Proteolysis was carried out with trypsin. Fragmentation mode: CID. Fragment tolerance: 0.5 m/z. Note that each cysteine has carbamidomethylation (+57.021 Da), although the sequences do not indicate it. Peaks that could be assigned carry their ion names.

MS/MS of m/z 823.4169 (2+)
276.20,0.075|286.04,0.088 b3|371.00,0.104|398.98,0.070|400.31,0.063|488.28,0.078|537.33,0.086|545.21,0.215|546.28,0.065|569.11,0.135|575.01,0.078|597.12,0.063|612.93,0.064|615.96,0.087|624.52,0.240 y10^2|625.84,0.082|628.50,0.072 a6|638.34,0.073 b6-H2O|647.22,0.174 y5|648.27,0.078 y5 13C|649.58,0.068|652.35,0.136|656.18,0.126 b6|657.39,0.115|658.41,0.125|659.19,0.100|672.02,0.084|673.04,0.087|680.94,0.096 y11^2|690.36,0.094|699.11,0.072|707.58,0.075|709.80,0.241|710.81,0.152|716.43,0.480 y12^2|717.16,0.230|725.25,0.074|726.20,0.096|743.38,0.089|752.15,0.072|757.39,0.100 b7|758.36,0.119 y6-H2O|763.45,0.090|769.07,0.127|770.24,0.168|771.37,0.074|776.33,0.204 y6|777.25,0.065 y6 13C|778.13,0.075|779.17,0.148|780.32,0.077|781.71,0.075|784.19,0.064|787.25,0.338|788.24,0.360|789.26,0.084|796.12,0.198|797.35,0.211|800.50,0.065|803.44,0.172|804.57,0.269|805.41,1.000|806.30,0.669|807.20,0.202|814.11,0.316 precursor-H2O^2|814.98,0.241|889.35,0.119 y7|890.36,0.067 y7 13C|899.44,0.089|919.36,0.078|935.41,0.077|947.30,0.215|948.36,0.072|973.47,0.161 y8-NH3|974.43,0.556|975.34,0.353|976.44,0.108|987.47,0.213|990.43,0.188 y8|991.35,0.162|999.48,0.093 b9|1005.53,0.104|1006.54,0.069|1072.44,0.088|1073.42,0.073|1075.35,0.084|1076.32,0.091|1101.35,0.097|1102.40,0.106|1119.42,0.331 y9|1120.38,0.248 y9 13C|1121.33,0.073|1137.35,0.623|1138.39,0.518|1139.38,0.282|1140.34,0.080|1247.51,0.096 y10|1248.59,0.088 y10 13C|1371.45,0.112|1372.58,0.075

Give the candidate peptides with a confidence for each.
1. VDAIKETLENEEQK - very strong, 99%

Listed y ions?
y5, y6, y7, y8, y9, y10, y11 and y12.